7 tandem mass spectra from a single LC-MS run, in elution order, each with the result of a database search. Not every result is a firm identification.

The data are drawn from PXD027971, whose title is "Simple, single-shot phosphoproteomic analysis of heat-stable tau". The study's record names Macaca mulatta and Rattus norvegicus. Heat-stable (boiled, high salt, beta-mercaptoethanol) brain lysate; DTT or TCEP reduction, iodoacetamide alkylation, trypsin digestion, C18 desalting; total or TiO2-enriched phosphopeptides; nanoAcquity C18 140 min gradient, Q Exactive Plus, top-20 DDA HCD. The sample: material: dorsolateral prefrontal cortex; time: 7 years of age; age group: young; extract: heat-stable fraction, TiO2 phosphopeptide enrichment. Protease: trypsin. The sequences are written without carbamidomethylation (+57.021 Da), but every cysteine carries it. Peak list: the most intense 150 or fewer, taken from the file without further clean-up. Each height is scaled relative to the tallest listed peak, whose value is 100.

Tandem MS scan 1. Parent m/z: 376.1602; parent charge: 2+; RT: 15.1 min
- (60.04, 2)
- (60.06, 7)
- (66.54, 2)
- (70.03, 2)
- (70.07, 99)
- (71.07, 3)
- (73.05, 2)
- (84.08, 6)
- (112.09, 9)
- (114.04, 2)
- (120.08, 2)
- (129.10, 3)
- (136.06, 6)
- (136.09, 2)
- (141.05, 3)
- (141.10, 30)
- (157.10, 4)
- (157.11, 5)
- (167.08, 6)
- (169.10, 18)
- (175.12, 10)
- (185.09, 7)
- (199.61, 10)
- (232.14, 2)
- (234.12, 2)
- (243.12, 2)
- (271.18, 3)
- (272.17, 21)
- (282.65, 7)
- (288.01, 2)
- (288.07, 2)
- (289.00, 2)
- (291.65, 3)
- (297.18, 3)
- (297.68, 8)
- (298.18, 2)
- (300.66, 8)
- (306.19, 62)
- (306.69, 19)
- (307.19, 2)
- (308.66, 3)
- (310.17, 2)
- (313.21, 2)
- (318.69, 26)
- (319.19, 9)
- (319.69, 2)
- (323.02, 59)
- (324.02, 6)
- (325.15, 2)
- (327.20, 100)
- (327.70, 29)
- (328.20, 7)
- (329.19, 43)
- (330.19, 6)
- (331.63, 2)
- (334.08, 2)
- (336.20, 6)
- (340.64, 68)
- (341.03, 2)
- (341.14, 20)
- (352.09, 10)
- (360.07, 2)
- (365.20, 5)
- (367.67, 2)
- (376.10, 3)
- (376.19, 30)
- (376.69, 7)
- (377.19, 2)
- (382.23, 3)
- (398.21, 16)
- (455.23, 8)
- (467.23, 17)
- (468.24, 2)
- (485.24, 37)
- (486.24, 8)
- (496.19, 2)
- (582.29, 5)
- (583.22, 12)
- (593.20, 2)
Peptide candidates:
1) APSS(+79.97)PGR (99%)
Modifications: phosphorylation on S4
Elemental formula: C27H47N10O13P
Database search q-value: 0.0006
Order not shown by the fragments: none
What each peak is: 70.07 -> imm. P, 340.64 -> y6^2, 329.19 -> y3, 485.24 -> y5-98, 141.10 -> a2, 341.14 -> y6^2 iso1, 169.10 -> b2, 398.21 -> y4-98, 583.22 -> y5, 175.12 -> y1, 199.61 -> y4-98^2, 352.09 -> int. PSS(+79.97), 112.09 -> imm. R-17, 486.24 -> y5-98 iso1, 185.09 -> int. PS, 330.19 -> y3 iso1, 167.08 -> int. PS-18, 582.29 -> y6-98, 157.11 -> y1-18, 157.10 -> int. PS-28, 291.65 -> y6-98^2, 71.07 -> imm. P iso1, 496.19 -> y4, 243.12 -> y5-98^2, 232.14 -> y2, 60.04 -> imm. S, 331.63 -> y6-18^2, 325.15 -> b4-98, 334.08 -> int. PSS(+79.97)-18

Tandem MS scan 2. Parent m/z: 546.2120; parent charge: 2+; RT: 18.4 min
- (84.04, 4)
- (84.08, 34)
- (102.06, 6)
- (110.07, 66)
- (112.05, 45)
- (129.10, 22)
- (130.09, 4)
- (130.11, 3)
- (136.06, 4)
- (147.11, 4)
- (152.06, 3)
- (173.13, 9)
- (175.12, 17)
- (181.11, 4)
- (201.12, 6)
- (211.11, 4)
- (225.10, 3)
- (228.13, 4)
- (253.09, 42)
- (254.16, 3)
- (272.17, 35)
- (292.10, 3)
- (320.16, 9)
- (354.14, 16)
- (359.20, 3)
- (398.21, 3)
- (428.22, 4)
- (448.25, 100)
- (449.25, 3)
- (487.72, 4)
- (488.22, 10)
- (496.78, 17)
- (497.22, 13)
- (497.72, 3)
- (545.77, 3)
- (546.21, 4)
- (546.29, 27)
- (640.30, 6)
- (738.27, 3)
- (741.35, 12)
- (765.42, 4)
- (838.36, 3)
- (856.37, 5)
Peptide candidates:
1) HDTPDSS(+79.97)PR (50%)
2) HDTPDS(+79.97)SPR (45%)
What each peak is, taking the likeliest candidate: 110.07 -> imm. H, 253.09 -> b2, 272.17 -> y2, 175.12 -> y1, 354.14 -> b3, 497.22 -> prec-98^2, 741.35 -> y7-98, 640.30 -> y6-98, 856.37 -> y8-98, 428.22 -> y4-98, 497.72 -> prec-98^2 iso1, 225.10 -> a2, 254.16 -> y2-18

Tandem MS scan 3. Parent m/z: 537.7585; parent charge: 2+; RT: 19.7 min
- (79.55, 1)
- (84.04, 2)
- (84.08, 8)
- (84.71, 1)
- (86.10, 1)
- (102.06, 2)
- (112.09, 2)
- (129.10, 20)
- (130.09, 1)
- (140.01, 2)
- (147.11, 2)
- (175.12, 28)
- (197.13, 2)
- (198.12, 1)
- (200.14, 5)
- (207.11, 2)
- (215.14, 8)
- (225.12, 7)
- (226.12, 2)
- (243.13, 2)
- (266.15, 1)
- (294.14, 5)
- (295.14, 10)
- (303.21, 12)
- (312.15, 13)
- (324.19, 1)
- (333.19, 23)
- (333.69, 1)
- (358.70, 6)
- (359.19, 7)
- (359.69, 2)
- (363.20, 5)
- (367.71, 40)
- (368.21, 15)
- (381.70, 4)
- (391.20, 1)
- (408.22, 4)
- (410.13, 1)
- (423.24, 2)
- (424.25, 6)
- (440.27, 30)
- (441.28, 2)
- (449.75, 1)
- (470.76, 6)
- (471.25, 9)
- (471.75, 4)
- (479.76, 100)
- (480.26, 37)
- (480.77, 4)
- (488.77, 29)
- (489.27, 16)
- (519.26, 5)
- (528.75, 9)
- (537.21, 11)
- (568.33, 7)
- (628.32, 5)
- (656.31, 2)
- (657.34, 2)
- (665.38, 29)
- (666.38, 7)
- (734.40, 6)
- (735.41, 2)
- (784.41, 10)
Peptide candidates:
1) ELS(+79.97)PQHKR (99%)
Modifications: phosphorylation on S3
Elemental formula: C42H72N15O16P
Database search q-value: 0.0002
Order not shown by the fragments: E1-L2
What each peak is: 367.71 -> y6-98^2, 440.27 -> y3, 665.38 -> y5, 488.77 -> prec-98^2, 175.12 -> y1, 333.19 -> y5^2, 489.27 -> prec-98^2 iso1, 368.21 -> y6-98^2 iso1, 312.15 -> b3-98, 303.21 -> y2, 528.75 -> prec-18^2, 215.14 -> a2, 84.08 -> imm. K-17, 666.38 -> y5 iso1, 225.12 -> b2-18, 568.33 -> y4, 734.40 -> y6-98, 424.25 -> y7-98^2, 226.12 -> int. PQ, 102.06 -> a1, 441.28 -> y3 iso1, 112.09 -> imm. R-17, 243.13 -> b2, 423.24 -> y3-17, 84.04 -> imm. E-18, 410.13 -> b3, 86.10 -> imm. L/I, 333.69 -> y5^2 iso1, 198.12 -> int. PQ-28

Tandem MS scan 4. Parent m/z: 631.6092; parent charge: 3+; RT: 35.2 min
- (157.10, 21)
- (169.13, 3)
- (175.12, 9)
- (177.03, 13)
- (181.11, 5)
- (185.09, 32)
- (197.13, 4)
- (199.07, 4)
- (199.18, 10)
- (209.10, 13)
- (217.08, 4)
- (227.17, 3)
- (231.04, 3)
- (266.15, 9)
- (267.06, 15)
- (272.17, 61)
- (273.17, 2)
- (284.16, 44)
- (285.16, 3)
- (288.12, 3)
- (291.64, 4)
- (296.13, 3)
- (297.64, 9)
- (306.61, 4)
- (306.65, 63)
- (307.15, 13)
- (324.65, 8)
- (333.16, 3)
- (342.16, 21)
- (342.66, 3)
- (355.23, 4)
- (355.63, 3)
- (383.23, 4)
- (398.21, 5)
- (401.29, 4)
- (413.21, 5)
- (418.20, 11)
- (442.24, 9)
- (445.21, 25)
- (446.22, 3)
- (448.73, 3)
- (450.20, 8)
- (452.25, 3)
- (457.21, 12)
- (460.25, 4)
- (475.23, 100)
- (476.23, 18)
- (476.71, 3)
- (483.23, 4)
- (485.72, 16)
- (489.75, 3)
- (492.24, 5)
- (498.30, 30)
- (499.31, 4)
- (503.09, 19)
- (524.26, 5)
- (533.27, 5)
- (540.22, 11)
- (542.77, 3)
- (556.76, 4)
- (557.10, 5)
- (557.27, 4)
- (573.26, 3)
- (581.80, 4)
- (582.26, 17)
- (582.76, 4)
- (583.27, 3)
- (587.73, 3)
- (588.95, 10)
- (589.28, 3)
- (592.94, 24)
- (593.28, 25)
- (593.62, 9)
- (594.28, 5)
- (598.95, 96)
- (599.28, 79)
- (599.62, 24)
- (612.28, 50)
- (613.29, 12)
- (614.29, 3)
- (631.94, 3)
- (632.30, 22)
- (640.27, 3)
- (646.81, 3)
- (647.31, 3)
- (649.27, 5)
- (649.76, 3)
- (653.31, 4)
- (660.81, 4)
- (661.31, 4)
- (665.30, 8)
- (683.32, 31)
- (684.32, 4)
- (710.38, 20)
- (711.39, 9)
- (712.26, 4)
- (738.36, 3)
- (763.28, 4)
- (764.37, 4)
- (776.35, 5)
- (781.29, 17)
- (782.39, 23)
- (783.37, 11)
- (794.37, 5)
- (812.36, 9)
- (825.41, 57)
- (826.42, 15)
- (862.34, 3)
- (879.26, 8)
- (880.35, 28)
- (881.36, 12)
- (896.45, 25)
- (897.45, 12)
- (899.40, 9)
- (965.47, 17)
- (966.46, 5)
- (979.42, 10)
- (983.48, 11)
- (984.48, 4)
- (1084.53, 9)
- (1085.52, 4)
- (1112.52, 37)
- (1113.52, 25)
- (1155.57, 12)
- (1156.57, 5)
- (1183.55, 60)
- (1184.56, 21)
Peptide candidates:
1) LLRDPDDASEAHGSSS(+79.97)R (55%)
2) LLRDPDDASEAHGS(+79.97)SSR (25%)
3) LLRDPDDASEAHGSS(+79.97)SR (15%)
What each peak is, taking the likeliest candidate: 475.23 -> y5-98, 598.95 -> prec-98^3, 599.28 -> prec-98^3 iso1, 306.65 -> y6-98^2, 1183.55 -> b11, 825.41 -> b7, 612.28 -> y6-98, 1112.52 -> b10, 683.32 -> y7-98, 498.30 -> b4, 896.45 -> b8, 1113.52 -> b10 iso1, 599.62 -> prec-98^3 iso2, 1184.56 -> b11 iso1, 342.16 -> y7-98^2, 710.38 -> b6, 476.23 -> y5-98 iso1, 965.47 -> b9-18, 781.29 -> y7, 485.72 -> y10-98^2, 826.42 -> b7 iso1, 307.15 -> y6-98^2 iso1, 209.10 -> int. AH, 1155.57 -> a11, 897.45 -> b8 iso1, 613.29 -> y6-98 iso1, 418.20 -> y4-98, 983.48 -> b9, 199.18 -> a2, 1084.53 -> a10, 899.40 -> y9-98, 812.36 -> y8-98, 711.39 -> b6 iso1, 175.12 -> y1, 450.20 -> y9-98^2, 776.35 -> b15^2, 413.21 -> b7^2, 649.27 -> y13-98^2, 492.24 -> b9^2, 181.11 -> int. AH-28, 1156.57 -> a11 iso1, 684.32 -> y7-98 iso1, 499.31 -> b4 iso1, 660.81 -> b12^2, 217.08 -> int. SE, 483.23 -> b9-18^2, 661.31 -> b12^2 iso1, 556.76 -> b10^2, 984.48 -> b9 iso1, 763.28 -> y7-18, 557.27 -> b10^2 iso1, 199.07 -> int. SE-18, 448.73 -> b8^2, 342.66 -> y7-98^2 iso1, 288.12 -> int. ASE, 355.63 -> y6^2, 614.29 -> y6-98 iso2, 227.17 -> b2, 583.27 -> b11-18^2

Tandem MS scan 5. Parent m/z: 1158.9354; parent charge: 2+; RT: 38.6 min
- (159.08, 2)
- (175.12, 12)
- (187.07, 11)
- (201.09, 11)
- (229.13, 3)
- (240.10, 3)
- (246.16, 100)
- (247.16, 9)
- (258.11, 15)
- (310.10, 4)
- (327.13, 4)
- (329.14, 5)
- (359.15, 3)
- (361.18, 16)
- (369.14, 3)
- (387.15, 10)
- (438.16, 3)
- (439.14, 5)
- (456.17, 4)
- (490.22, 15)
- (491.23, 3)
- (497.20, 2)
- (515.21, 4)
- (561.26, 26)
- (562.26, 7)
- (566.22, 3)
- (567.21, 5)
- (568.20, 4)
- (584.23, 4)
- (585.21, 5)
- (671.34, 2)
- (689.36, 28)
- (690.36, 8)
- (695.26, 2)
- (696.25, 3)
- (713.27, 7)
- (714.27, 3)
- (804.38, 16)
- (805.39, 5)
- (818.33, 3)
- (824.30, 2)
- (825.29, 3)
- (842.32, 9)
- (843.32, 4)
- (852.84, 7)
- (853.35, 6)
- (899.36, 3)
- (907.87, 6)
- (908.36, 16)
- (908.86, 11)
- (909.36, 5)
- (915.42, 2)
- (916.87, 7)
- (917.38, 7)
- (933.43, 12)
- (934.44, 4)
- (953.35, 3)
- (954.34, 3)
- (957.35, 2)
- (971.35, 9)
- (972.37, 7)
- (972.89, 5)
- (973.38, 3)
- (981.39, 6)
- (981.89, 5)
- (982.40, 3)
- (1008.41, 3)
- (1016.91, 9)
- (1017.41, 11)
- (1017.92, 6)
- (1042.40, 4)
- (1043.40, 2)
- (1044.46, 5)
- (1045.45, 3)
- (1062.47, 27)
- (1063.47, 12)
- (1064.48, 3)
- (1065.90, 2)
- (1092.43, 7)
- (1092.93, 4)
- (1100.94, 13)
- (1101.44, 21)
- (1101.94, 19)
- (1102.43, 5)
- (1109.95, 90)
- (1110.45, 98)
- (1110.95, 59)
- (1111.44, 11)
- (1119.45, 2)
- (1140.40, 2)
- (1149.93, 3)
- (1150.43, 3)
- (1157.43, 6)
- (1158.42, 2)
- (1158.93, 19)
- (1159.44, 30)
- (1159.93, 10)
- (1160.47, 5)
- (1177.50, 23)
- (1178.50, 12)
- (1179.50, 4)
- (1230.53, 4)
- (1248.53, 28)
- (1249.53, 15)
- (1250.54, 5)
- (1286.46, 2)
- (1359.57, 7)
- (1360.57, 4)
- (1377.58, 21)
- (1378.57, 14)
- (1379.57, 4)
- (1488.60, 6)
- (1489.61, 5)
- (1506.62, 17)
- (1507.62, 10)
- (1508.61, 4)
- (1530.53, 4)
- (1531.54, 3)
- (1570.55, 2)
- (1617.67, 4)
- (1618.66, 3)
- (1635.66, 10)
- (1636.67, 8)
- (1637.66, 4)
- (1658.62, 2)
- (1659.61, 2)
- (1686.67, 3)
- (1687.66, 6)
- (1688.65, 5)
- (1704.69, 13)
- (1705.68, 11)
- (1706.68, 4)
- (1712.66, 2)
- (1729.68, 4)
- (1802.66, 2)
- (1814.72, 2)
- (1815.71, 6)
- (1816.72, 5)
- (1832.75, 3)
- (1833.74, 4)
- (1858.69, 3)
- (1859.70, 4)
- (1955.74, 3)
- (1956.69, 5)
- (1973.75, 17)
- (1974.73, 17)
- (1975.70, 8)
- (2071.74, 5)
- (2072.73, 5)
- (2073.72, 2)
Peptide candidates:
1) GEAEQS(+79.97)EEEADEEDKAEDAR (99%)
Modifications: phosphorylation on S6
Elemental formula: C86H134N25O48P
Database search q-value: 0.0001
Order not shown by the fragments: G1-E2
What each peak is: 246.16 -> y2, 1110.45 -> prec-98^2 iso1, 1109.95 -> prec-98^2, 1110.95 -> prec-98^2 iso2, 1159.44 -> prec^2 iso1, 689.36 -> y6, 1248.53 -> y11, 1062.47 -> y9, 561.26 -> y5, 1177.50 -> y10, 1377.58 -> y12, 1158.93 -> prec^2, 1973.75 -> b18-98, 1506.62 -> y13, 804.38 -> y7, 361.18 -> y3, 1249.53 -> y11 iso1, 258.11 -> b3, 490.22 -> y4, 1378.57 -> y12 iso1, 1704.69 -> y15-98, 175.12 -> y1, 1178.50 -> y10 iso1, 1063.47 -> y9 iso1, 933.43 -> y8, 1111.44 -> prec-98^2 iso3, 1017.41 -> y18-98^2 iso1, 201.09 -> int. EA, 187.07 -> b2, 1705.68 -> y15-98 iso1, 1507.62 -> y13 iso1, 1635.66 -> y14, 387.15 -> b4, 1159.93 -> prec^2 iso2, 1016.91 -> y18-98^2, 842.32 -> b8-98, 971.35 -> b9-98, 247.16 -> y2 iso1, 690.36 -> y6 iso1, 1636.67 -> y14 iso1, 852.84 -> y15-98^2, 916.87 -> y16-98^2, 1359.57 -> y12-18, 562.26 -> y5 iso1, 713.27 -> b7-98, 917.38 -> y16-98^2 iso1, 1488.60 -> y13-18, 853.35 -> y15-98^2 iso1, 1017.92 -> y18-98^2 iso2, 981.39 -> y17-98^2, 1044.46 -> y9-18, 329.14 -> int. AEQ, 1489.61 -> y13-18 iso1, 805.39 -> y7 iso1, 1250.54 -> y11 iso2, 1956.69 -> b17, 1230.53 -> y11-18, 1179.50 -> y10 iso2, 1530.53 -> b14-98, 584.23 -> b6-98, 515.21 -> b5, 1379.57 -> y12 iso2, 934.44 -> y8 iso1, 1360.57 -> y12-18 iso1, 1042.40 -> b10-98, 1706.68 -> y15-98 iso2, 1729.68 -> b16-98, 1833.74 -> y16-98 iso1, 843.32 -> b8-98 iso1, 1637.66 -> y14 iso2, 1859.70 -> b17-98 iso1, 369.14 -> b4-18, 1064.48 -> y9 iso2, 1531.54 -> b14-98 iso1, 1149.93 -> prec-18^2, 1832.75 -> y16-98, 359.15 -> a4, 1858.69 -> b17-98, 229.13 -> y2-17, 1150.43 -> prec-18^2 iso1, 240.10 -> b3-18, 491.23 -> y4 iso1, 818.33 -> y14^2, 915.42 -> y8-18, 671.34 -> y6-18, 1286.46 -> b12-98, 1658.62 -> b15-98, 497.20 -> b5-18, 1043.40 -> b10-98 iso1, 957.35 -> y16-17^2, 159.08 -> a2, 1065.90 -> y18^2, 1659.61 -> b15-98 iso1, 1802.66 -> y15

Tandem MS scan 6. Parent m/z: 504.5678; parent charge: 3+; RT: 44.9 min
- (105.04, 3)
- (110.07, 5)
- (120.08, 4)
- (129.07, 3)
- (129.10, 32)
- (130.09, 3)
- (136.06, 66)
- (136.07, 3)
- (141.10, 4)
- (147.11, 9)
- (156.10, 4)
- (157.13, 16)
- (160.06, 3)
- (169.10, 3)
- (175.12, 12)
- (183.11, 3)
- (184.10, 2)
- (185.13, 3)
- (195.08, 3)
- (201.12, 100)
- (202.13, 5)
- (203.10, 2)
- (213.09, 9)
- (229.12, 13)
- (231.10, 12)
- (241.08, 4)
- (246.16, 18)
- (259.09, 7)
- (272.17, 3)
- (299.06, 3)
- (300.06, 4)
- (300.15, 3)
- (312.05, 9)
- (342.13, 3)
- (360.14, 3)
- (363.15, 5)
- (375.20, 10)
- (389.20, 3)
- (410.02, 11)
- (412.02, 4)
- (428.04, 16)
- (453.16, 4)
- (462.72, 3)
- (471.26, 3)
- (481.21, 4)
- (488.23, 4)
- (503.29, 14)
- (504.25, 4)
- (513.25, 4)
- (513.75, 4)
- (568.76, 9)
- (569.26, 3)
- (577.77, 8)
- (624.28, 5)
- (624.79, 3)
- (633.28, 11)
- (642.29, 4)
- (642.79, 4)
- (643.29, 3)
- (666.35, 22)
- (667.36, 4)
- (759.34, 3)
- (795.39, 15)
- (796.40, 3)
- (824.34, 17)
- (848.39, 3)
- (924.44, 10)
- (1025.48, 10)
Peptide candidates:
1) DLEETEEYKEAR (99%)
Modifications: none
Elemental formula: C63H98N16O27
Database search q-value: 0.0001
Order not shown by the fragments: D1-L2, Y8-K9
What each peak is: 201.12 -> a2, 666.35 -> y5, 246.16 -> y2, 795.39 -> y6, 229.12 -> b2, 175.12 -> y1, 231.10 -> int. ET, 633.28 -> y10-18^2, 924.44 -> y7, 1025.48 -> y8, 375.20 -> y3, 213.09 -> int. ET-18, 568.76 -> y9-18^2, 577.77 -> y9^2, 259.09 -> int. EE, 202.13 -> a2 iso1, 642.29 -> y10^2, 513.75 -> y8^2 iso1, 241.08 -> int. EE-18, 667.36 -> y5 iso1, 513.25 -> y8^2, 642.79 -> y10^2 iso1, 342.13 -> int. EET-18, 360.14 -> int. EET, 569.26 -> y9-18^2 iso1, 389.20 -> y6-18^2, 462.72 -> y7^2, 643.29 -> y10^2 iso2, 136.07 -> imm. Y, 203.10 -> int. ET-28

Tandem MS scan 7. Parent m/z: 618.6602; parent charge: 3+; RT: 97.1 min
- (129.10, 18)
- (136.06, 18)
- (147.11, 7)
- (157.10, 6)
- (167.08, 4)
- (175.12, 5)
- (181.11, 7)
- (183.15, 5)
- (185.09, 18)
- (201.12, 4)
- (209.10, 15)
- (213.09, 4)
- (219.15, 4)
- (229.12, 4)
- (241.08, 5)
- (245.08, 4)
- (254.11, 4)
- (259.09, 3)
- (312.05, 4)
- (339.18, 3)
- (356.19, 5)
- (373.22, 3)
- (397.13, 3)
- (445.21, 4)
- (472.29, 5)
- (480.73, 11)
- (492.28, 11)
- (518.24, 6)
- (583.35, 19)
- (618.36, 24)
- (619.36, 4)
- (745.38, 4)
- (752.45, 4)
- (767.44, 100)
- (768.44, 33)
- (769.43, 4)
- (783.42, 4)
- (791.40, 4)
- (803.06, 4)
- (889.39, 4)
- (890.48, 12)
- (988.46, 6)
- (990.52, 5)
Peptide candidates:
1) SPS(+79.97)PLRGNVVPSPLPTR (85%)
2) S(+79.97)PSPLRGNVVPSPLPTR (10%)
Modifications: phosphorylation on S3
Elemental formula: C78H133N24O26P
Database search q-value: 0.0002
Order not shown by the fragments: S1-P2, S3-N8, P11-S12, P13-L14, P15-T16
What each peak is, taking the likeliest candidate: 767.44 -> y7, 768.44 -> y7 iso1, 583.35 -> y5, 185.09 -> b2, 890.48 -> b9-98, 492.28 -> int. PSPLP, 157.10 -> a2, 988.46 -> b9, 356.19 -> y3-17, 175.12 -> y1, 254.11 -> b3-98, 167.08 -> b2-18, 889.39 -> b8, 373.22 -> y3